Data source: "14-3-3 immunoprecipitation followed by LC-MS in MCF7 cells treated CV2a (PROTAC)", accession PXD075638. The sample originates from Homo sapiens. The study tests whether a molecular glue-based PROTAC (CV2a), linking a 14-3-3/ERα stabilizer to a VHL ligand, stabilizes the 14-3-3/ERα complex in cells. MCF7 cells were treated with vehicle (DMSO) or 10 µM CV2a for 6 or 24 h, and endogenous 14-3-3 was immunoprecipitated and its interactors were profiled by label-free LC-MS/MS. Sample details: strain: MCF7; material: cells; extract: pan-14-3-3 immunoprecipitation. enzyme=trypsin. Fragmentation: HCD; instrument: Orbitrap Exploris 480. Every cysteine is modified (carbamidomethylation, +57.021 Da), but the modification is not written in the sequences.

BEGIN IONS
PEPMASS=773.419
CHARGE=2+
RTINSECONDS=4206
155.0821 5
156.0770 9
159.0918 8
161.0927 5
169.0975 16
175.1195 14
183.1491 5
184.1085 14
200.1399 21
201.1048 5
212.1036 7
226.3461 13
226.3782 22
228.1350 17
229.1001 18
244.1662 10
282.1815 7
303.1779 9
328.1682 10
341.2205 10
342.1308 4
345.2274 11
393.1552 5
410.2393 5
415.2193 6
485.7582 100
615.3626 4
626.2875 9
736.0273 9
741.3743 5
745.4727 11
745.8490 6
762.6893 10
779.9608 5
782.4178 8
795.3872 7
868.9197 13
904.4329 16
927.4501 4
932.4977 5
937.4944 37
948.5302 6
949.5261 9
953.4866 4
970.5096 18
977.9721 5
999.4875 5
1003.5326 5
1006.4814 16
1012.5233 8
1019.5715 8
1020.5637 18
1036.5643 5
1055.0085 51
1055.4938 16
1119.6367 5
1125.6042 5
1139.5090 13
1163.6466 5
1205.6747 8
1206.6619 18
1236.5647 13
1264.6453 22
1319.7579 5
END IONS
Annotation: 156.0770 -> y1 +H; 741.3743 -> y7; 937.4944 -> y9 +PV; 1036.5643 -> y10 +V; 1264.6453 -> y12 +PM; 169.0975 -> b2 +AP; 282.1815 -> b3 +I
Peptide: APIPMVPVGGIQMVH (prob. 0.85) or another sequence or form (prob. 0.15)
Modified residues: none
Molecular formula: C70H116N18O17S2
Matched intensity: 13%
Measured neutral mass: 1544.823 Da
Specificity: one end was not made by the enzyme
Residues the ladder does not order: A1-P2, P4-M5, P7-V8, G9-V14